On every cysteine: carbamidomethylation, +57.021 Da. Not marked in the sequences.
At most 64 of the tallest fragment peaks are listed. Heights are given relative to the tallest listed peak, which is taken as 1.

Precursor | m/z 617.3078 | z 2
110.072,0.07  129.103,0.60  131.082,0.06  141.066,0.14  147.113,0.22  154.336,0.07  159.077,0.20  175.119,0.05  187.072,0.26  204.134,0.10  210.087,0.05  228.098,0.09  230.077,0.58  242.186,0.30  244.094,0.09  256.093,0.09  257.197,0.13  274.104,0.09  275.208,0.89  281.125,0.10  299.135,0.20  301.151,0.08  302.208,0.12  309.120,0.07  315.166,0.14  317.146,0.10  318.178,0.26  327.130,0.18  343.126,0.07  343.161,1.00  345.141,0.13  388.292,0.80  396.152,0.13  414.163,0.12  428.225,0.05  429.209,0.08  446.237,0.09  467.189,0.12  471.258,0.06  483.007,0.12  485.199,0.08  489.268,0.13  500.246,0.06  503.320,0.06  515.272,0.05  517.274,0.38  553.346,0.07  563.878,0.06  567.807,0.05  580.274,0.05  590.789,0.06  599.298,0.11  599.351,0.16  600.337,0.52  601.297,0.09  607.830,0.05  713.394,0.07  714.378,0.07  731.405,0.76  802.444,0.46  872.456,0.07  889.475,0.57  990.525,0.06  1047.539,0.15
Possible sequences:
- AN(+0.98)GTSALTAQNGK (confidence 98%)
Modifications: deamidation on N2
Molecular formula: C49H84N16O21
Error: +1.1 ppm
Intensity explained: 46%
Bond coverage: 10 of 12
Taxon: Homo sapiens
Observed mass: 1232.601 Da
Order not shown by the fragments: A1-N2, L7-T8
Peak labels:
110.072,0.07 [?]  129.103,0.60 [y1-H2O]  131.082,0.06 [?]  141.066,0.14 [?]  147.113,0.22 [y1]  154.336,0.07 [?]  159.077,0.20 [a2]  175.119,0.05 [?]  187.072,0.26 [b2]  204.134,0.10 [y2]  210.087,0.05 [?]  228.098,0.09 [?]  230.077,0.58 [?]  242.186,0.30 [?]  244.094,0.09 [b3]  256.093,0.09 [internal N(+0.98)GT-H2O]  257.197,0.13 [?]  274.104,0.09 [internal N(+0.98)GT]  275.208,0.89 [?]  281.125,0.10 [?]  299.135,0.20 [?]  301.151,0.08 [y3-NH3]  302.208,0.12 [?]  309.120,0.07 [?]  315.166,0.14 [?]  317.146,0.10 [a4]  318.178,0.26 [y3]  327.130,0.18 [b4-H2O]  343.126,0.07 [?]  343.161,1.00 [?]  345.141,0.13 [b4]  388.292,0.80 [?]  396.152,0.13 [?]  414.163,0.12 [b5-H2O]  428.225,0.05 [y4-H2O]  429.209,0.08 [y4-NH3]  446.237,0.09 [y4]  467.189,0.12 [?]  471.258,0.06 [?]  483.007,0.12 [?]  485.199,0.08 [b6-H2O]  489.268,0.13 [?]  500.246,0.06 [y5-NH3]  503.320,0.06 [?]  515.272,0.05 [y11-H2O 2+]  517.274,0.38 [y5]  553.346,0.07 [?]  563.878,0.06 [?]  567.807,0.05 [?]  580.274,0.05 [?]  590.789,0.06 [?]  599.298,0.11 [?]  599.351,0.16 [?]  600.337,0.52 [?]  601.297,0.09 [y6-NH3]  607.830,0.05 [?]  713.394,0.07 [y7-H2O]  714.378,0.07 [y7-NH3]  731.405,0.76 [y7]  802.444,0.46 [y8]  872.456,0.07 [y9-NH3]  889.475,0.57 [y9]  990.525,0.06 [y10]  1047.539,0.15 [y11]

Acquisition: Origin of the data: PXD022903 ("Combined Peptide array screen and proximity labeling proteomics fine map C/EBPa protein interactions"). Sample from Homo sapiens. Experimental condition: strain: NB4; material: cells; genotype: BirA* ligase only (control); extract: neutravidin pulldown of biotinylated proteins; method: BioID, label-free DDA, Q Exactive HF-X. The peptides come from proteins digested with trypsin. Fragmentation mode: HCD.